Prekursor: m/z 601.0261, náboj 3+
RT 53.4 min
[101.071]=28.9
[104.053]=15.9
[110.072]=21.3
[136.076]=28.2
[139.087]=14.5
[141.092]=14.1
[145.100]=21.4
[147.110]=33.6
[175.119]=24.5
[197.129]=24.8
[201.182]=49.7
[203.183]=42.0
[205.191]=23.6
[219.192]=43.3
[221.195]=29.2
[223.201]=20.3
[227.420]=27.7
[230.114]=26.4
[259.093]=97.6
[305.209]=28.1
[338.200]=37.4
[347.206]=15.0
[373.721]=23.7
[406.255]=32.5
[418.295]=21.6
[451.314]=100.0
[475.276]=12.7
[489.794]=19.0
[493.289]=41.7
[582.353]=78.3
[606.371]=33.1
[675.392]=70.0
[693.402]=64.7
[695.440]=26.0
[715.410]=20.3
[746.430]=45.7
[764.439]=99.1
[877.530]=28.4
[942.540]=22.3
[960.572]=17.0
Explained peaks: imm. Q 101.07 | imm. M 104.05 | int. TQ 230.11 | tag ion 305.21 | b1 406.26 | y1 451.31 | b2-H2O 475.28 | b2 493.29 | y2 582.35 | b3 606.37 | b4-H2O 675.39 | b4 693.40 | y3 695.44 | b5-H2O 746.43 | b5 764.44 | b6 877.53
Peptide: (itraq8)-TSLSALTQLMK(itraq8)
Conf.: 0.99
Modified residues: an iTRAQ 8-plex tag on the N-terminus and an iTRAQ 8-plex tag on K11 | Chemical formula: C65[13C]14H141N19[15N]2O23S | Theoretical neutral mass: 1800.0640 Da | Error: -4.2 ppm | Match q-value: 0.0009 | Protein: Syntaxin binding protein 3 (STXBP3, A0A452EAT9) | Residues: 323-333

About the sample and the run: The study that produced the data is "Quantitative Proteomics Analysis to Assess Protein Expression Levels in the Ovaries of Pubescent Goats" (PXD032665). The origin of the sample is Capra hircus. Experimental condition: strain: Anhui white goat; material: ovary; itraq mix: prepubertal and pubertal ovaries. Proteolysis: trypsin. The instrument used was Q Exactive HF.